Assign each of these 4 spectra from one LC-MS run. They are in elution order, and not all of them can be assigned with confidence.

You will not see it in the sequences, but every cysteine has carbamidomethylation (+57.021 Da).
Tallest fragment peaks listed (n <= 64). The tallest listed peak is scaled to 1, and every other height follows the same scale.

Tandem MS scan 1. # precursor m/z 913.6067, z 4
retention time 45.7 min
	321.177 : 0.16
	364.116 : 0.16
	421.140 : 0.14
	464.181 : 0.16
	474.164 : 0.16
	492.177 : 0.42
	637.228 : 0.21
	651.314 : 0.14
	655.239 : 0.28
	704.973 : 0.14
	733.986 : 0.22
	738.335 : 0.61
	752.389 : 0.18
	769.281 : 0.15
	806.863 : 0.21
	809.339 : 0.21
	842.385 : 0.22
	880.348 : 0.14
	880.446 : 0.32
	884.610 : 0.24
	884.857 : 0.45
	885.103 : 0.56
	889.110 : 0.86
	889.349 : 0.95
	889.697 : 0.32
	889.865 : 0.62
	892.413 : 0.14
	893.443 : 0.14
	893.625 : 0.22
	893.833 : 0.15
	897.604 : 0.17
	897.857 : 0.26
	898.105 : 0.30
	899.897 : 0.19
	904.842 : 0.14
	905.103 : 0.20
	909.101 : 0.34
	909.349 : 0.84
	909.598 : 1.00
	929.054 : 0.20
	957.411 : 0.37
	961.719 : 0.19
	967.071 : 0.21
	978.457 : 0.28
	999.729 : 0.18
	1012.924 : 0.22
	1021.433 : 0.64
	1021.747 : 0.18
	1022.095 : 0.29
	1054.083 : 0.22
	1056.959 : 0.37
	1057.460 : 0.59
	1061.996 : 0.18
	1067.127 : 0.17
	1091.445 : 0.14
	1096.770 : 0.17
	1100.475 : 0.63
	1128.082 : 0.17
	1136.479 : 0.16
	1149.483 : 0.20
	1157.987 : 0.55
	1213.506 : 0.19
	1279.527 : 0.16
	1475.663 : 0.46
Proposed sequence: M[+15.9949]TDGAYNS[+79.9663]GTDQDSAQDDAHPEISCTHCGISSK
ID confidence: leaning, 65%
Other candidates: M[+15.9949]TDGAYNSGT[+79.9663]DQDSAQDDAHPEISCTHCGISSK [doubtful, 35%]
Observed mass: 3650.398 Da
Peak assignments (top candidate):
	321.177 : 0.16 y_3
	364.116 : 0.16 b_3
	421.140 : 0.14 b_4
	464.181 : 0.16 a_5
	474.164 : 0.16 b_5-H2O
	492.177 : 0.42 b_5
	637.228 : 0.21 b_6-H2O
	651.314 : 0.14 y_6
	655.239 : 0.28 b_6
	704.973 : 0.14 y_19+++
	733.986 : 0.22 y_20+++
	738.335 : 0.61 y_13++
	752.389 : 0.18 none
	769.281 : 0.15 b_7
	806.863 : 0.21 y_14++
	809.339 : 0.21 none
	842.385 : 0.22 y_15++
	880.348 : 0.14 none
	880.446 : 0.32 none
	884.610 : 0.24 none
	884.857 : 0.45 none
	885.103 : 0.56 none
	889.110 : 0.86 parent-H3PO4++++
	889.349 : 0.95 none
	889.697 : 0.32 none
	889.865 : 0.62 none
	892.413 : 0.14 none
	893.443 : 0.14 none
	893.625 : 0.22 none
	893.833 : 0.15 none
	897.604 : 0.17 parent-CH4SO++++
	897.857 : 0.26 parent-CH4SO++++ isotope
	898.105 : 0.30 parent-CH4SO++++ 2nd isotope
	899.897 : 0.19 y_16++
	904.842 : 0.14 none
	905.103 : 0.20 none
	909.101 : 0.34 parent-H2O++++
	909.349 : 0.84 parent-NH3++++
	909.598 : 1.00 parent-NH3++++ isotope
	929.054 : 0.20 none
	957.411 : 0.37 y_17++
	961.719 : 0.19 y_26+++
	967.071 : 0.21 none
	978.457 : 0.28 none
	999.729 : 0.18 y_27+++
	1012.924 : 0.22 y_18-NH3++
	1021.433 : 0.64 y_18++
	1021.747 : 0.18 none
	1022.095 : 0.29 none
	1054.083 : 0.22 y_28+++
	1056.959 : 0.37 y_19++
	1057.460 : 0.59 y_19++ isotope
	1061.996 : 0.18 none
	1067.127 : 0.17 none
	1091.445 : 0.14 none
	1096.770 : 0.17 y_30+++
	1100.475 : 0.63 y_20++
	1128.082 : 0.17 none
	1136.479 : 0.16 y_10
	1149.483 : 0.20 y_21-NH3++
	1157.987 : 0.55 y_21++
	1213.506 : 0.19 y_22-NH3++
	1279.527 : 0.16 y_23++
	1475.663 : 0.46 y_13

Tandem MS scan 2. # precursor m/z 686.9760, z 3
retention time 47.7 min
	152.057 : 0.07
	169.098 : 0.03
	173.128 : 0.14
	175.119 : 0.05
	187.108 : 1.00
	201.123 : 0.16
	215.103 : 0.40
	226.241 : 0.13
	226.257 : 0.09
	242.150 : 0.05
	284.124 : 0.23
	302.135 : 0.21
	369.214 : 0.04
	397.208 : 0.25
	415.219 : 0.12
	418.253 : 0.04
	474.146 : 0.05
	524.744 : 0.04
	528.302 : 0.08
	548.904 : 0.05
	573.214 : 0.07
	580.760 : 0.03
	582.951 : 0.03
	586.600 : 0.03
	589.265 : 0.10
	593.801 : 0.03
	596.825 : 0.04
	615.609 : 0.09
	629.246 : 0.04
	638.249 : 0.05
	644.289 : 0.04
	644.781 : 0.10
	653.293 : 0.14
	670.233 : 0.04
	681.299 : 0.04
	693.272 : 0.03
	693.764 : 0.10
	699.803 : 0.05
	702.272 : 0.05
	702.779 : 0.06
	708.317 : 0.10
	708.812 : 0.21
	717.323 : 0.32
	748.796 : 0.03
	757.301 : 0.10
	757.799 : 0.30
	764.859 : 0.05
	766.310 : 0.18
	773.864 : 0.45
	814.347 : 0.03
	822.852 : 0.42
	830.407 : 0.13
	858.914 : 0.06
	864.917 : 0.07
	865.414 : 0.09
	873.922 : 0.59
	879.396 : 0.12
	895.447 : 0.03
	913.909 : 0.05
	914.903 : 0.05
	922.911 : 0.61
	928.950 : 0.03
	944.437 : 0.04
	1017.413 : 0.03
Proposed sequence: DVSLLQQEEGNSSSS[+79.9663]SRR
ID confidence: doubtful, 25%
Other candidates: DVSLLQQEEGNSS[+79.9663]SSSRR [doubtful, 20%]; DVSLLQQEEGNSSS[+79.9663]SSRR [doubtful, 20%]; DVSLLQQEEGNS[+79.9663]SSSSRR [doubtful, 20%]
Observed mass: 2057.906 Da
Peak assignments (top candidate):
	152.057 : 0.07 none
	169.098 : 0.03 none
	173.128 : 0.14 SL-CO internal
	175.119 : 0.05 y_1
	187.108 : 1.00 a_2
	201.123 : 0.16 SL internal
	215.103 : 0.40 b_2
	226.241 : 0.13 none
	226.257 : 0.09 none
	242.150 : 0.05 LQ internal
	284.124 : 0.23 b_3-H2O
	302.135 : 0.21 b_3
	369.214 : 0.04 none
	397.208 : 0.25 b_4-H2O
	415.219 : 0.12 b_4
	418.253 : 0.04 y_3
	474.146 : 0.05 none
	524.744 : 0.04 y_10-H3PO4++
	528.302 : 0.08 b_5
	548.904 : 0.05 none
	573.214 : 0.07 none
	580.760 : 0.03 none
	582.951 : 0.03 none
	586.600 : 0.03 y_15+++
	589.265 : 0.10 y_11-H3PO4++
	593.801 : 0.03 none
	596.825 : 0.04 none
	615.609 : 0.09 y_16+++
	629.246 : 0.04 y_11-H2O++
	638.249 : 0.05 y_11++
	644.289 : 0.04 none
	644.781 : 0.10 none
	653.293 : 0.14 y_12-H3PO4++
	670.233 : 0.04 none
	681.299 : 0.04 parent-NH3+++
	693.272 : 0.03 y_12-H2O++
	693.764 : 0.10 y_12-NH3++
	699.803 : 0.05 none
	702.272 : 0.05 none
	702.779 : 0.06 none
	708.317 : 0.10 none
	708.812 : 0.21 none
	717.323 : 0.32 y_13-H3PO4++
	748.796 : 0.03 none
	757.301 : 0.10 y_13-H2O++
	757.799 : 0.30 y_13-NH3++
	764.859 : 0.05 none
	766.310 : 0.18 y_13++
	773.864 : 0.45 y_14-H3PO4++
	814.347 : 0.03 none
	822.852 : 0.42 y_14++
	830.407 : 0.13 y_15-H3PO4++
	858.914 : 0.06 none
	864.917 : 0.07 none
	865.414 : 0.09 none
	873.922 : 0.59 y_16-H3PO4++
	879.396 : 0.12 y_15++
	895.447 : 0.03 b_8-H2O
	913.909 : 0.05 y_16-H2O++
	914.903 : 0.05 none
	922.911 : 0.61 y_16++
	928.950 : 0.03 none
	944.437 : 0.04 none
	1017.413 : 0.03 y_9

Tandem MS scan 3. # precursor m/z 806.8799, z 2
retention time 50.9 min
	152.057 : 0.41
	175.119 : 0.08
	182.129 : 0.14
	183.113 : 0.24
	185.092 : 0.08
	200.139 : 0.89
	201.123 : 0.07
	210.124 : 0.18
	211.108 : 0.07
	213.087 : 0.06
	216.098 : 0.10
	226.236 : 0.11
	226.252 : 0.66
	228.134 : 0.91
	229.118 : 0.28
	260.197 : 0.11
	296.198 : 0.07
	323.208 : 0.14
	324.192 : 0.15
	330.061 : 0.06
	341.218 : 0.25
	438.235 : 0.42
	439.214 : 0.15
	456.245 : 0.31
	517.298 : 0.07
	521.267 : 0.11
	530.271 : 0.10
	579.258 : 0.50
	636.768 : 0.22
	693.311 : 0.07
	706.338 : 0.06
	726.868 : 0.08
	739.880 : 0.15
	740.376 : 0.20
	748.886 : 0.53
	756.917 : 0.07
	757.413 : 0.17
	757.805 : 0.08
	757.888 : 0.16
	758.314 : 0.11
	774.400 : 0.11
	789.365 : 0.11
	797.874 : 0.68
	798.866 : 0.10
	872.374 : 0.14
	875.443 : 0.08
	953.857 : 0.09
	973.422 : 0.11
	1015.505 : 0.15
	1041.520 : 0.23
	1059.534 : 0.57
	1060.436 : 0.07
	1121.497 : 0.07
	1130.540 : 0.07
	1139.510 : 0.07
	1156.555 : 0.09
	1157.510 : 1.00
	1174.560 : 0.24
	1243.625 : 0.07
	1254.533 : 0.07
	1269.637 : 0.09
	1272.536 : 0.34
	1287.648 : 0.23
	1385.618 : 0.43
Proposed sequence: QVIDPSTSTS[+79.9663]QEIK
ID confidence: tentative, 50%
Other candidates: QVIDPSTS[+79.9663]TSQEIK [doubtful, 30%]; QVIDPSTST[+79.9663]SQEIK [doubtful, 15%]
Observed mass: 1611.745 Da
Peak assignments (top candidate):
	152.057 : 0.41 none
	175.119 : 0.08 none
	182.129 : 0.14 none
	183.113 : 0.24 none
	185.092 : 0.08 PS internal
	200.139 : 0.89 a_2
	201.123 : 0.07 ID-CO internal
	210.124 : 0.18 b_2-H2O
	211.108 : 0.07 b_2-NH3
	213.087 : 0.06 DP internal
	216.098 : 0.10 none
	226.236 : 0.11 none
	226.252 : 0.66 none
	228.134 : 0.91 b_2
	229.118 : 0.28 ID internal
	260.197 : 0.11 y_2
	296.198 : 0.07 none
	323.208 : 0.14 b_3-H2O
	324.192 : 0.15 b_3-NH3
	330.061 : 0.06 none
	341.218 : 0.25 b_3
	438.235 : 0.42 b_4-H2O
	439.214 : 0.15 b_4-NH3
	456.245 : 0.31 b_4
	517.298 : 0.07 y_4
	521.267 : 0.11 none
	530.271 : 0.10 y_10-H3PO4++
	579.258 : 0.50 y_10++
	636.768 : 0.22 y_11++
	693.311 : 0.07 y_12++
	706.338 : 0.06 none
	726.868 : 0.08 none
	739.880 : 0.15 none
	740.376 : 0.20 none
	748.886 : 0.53 none
	756.917 : 0.07 none
	757.413 : 0.17 none
	757.805 : 0.08 none
	757.888 : 0.16 parent-H3PO4++
	758.314 : 0.11 none
	774.400 : 0.11 y_7-H3PO4
	789.365 : 0.11 none
	797.874 : 0.68 parent-H2O++
	798.866 : 0.10 none
	872.374 : 0.14 y_7
	875.443 : 0.08 y_8-H3PO4
	953.857 : 0.09 none
	973.422 : 0.11 y_8
	1015.505 : 0.15 none
	1041.520 : 0.23 none
	1059.534 : 0.57 y_10-H3PO4
	1060.436 : 0.07 none
	1121.497 : 0.07 none
	1130.540 : 0.07 none
	1139.510 : 0.07 none
	1156.555 : 0.09 none
	1157.510 : 1.00 y_10
	1174.560 : 0.24 y_11-H3PO4
	1243.625 : 0.07 none
	1254.533 : 0.07 y_11-H2O
	1269.637 : 0.09 none
	1272.536 : 0.34 y_11
	1287.648 : 0.23 y_12-H3PO4
	1385.618 : 0.43 y_12

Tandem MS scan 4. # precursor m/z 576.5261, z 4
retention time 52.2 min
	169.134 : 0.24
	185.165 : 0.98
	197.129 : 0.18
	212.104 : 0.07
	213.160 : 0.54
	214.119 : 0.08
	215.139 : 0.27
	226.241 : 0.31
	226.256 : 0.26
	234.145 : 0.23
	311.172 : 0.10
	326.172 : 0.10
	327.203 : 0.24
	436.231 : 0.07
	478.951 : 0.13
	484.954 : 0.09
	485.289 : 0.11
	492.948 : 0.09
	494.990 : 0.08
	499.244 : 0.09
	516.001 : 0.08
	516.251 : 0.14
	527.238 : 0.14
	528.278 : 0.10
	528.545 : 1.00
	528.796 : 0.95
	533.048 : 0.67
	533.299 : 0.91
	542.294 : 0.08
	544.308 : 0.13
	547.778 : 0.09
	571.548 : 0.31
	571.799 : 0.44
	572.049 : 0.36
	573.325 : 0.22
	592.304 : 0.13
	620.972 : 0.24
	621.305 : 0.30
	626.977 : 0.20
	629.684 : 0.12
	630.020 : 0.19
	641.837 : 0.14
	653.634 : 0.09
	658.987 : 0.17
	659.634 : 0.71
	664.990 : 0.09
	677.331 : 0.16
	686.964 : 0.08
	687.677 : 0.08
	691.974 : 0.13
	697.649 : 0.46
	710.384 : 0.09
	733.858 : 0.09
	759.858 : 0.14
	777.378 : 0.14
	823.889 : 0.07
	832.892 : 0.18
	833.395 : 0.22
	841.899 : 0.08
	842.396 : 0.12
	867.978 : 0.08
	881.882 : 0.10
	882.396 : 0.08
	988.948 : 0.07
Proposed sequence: IVNPVESS[+79.9663]DVETDKHPIESK
ID confidence: leaning, 75%
Other candidates: IVNPVES[+79.9663]SDVETDKHPIESK [doubtful, 25%]
Observed mass: 2302.075 Da
Peak assignments (top candidate):
	169.134 : 0.24 none
	185.165 : 0.98 a_2
	197.129 : 0.18 none
	212.104 : 0.07 none
	213.160 : 0.54 b_2
	214.119 : 0.08 none
	215.139 : 0.27 none
	226.241 : 0.31 none
	226.256 : 0.26 none
	234.145 : 0.23 y_2
	311.172 : 0.10 VNP internal
	326.172 : 0.10 PVE internal
	327.203 : 0.24 b_3
	436.231 : 0.07 none
	478.951 : 0.13 none
	484.954 : 0.09 none
	485.289 : 0.11 none
	492.948 : 0.09 none
	494.990 : 0.08 none
	499.244 : 0.09 none
	516.001 : 0.08 none
	516.251 : 0.14 none
	527.238 : 0.14 none
	528.278 : 0.10 none
	528.545 : 1.00 none
	528.796 : 0.95 none
	533.048 : 0.67 none
	533.299 : 0.91 none
	542.294 : 0.08 none
	544.308 : 0.13 none
	547.778 : 0.09 none
	571.548 : 0.31 none
	571.799 : 0.44 none
	572.049 : 0.36 none
	573.325 : 0.22 y_5
	592.304 : 0.13 y_10++
	620.972 : 0.24 none
	621.305 : 0.30 none
	626.977 : 0.20 none
	629.684 : 0.12 none
	630.020 : 0.19 none
	641.837 : 0.14 y_11++
	653.634 : 0.09 none
	658.987 : 0.17 none
	659.634 : 0.71 y_17+++
	664.990 : 0.09 none
	677.331 : 0.16 none
	686.964 : 0.08 none
	687.677 : 0.08 none
	691.974 : 0.13 none
	697.649 : 0.46 y_18+++
	710.384 : 0.09 y_6
	733.858 : 0.09 y_13-H3PO4++
	759.858 : 0.14 none
	777.378 : 0.14 y_14-H3PO4++
	823.889 : 0.07 none
	832.892 : 0.18 none
	833.395 : 0.22 none
	841.899 : 0.08 y_15-H3PO4++
	842.396 : 0.12 y_15-H3PO4++ isotope
	867.978 : 0.08 none
	881.882 : 0.10 y_15-H2O++
	882.396 : 0.08 none
	988.948 : 0.07 y_17++

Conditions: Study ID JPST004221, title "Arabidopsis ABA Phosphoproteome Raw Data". The sample analysed here came from Arabidopsis thaliana. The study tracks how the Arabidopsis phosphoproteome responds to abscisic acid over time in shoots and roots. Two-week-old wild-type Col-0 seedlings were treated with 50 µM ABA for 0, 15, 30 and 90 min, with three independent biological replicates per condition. Experimental condition: strain: Col-0; genotype: wild type; material: shoot; treatment: abscisic acid (ABA); dose: 50 µM; time: 90 min; extract: phosphopeptide enrichment (HAMMOC). The peptides result from digestion with trypsin. These are HCD spectra acquired on Q Exactive.